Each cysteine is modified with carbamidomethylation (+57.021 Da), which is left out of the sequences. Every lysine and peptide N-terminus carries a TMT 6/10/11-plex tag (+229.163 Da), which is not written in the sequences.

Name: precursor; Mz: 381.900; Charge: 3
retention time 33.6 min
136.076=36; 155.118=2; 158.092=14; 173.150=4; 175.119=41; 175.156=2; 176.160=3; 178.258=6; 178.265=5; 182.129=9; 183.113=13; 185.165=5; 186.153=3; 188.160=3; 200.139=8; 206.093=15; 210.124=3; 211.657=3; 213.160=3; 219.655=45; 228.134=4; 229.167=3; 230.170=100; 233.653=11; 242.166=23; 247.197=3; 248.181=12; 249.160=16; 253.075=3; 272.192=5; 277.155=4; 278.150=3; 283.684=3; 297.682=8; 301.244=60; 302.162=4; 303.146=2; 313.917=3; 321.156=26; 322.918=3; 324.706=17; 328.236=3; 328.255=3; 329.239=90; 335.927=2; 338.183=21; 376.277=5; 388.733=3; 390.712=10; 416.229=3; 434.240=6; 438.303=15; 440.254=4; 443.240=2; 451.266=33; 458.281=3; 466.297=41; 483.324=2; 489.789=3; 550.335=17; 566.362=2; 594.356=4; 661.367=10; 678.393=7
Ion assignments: 136.08 -> Imm-Y, 158.09 -> y1-NH3, 175.12 -> y1, 185.17 -> internal-VL-CO, 200.14 -> internal-QV-CO, 213.16 -> internal-VL, 228.13 -> internal-QV, 230.17 -> intact tag, 233.65 -> b2 2+, 249.16 -> internal-LY-CO, 277.16 -> internal-LY, 297.68 -> b3 2+, 301.24 -> a1, 321.16 -> y2-NH3, 329.24 -> b1, 338.18 -> y2, 434.24 -> y3-NH3, 438.30 -> a2, 451.27 -> y3, 466.30 -> b2, 550.34 -> y4, 566.36 -> a3, 594.36 -> b3, 661.37 -> y5-NH3, 678.39 -> y5
Ranking:
#1 VHQVLYR [99%]
PTMs: only the fixed ones | Calculated mass: 1142.6763 Da | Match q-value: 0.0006 | Precursor neutral mass: 1142.678 Da

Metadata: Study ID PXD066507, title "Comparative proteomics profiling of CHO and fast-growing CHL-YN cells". The biological material was derived from Cricetulus griseus. Experimental condition: tmt channels: CHO-K1-IgG cells, CHL-YN-IgG cells, lung tissue (triplicates); fraction: 12. Proteolytic enzyme: trypsin. The mass spectrometer used was Orbitrap Fusion Lumos, with HCD as the fragmentation method.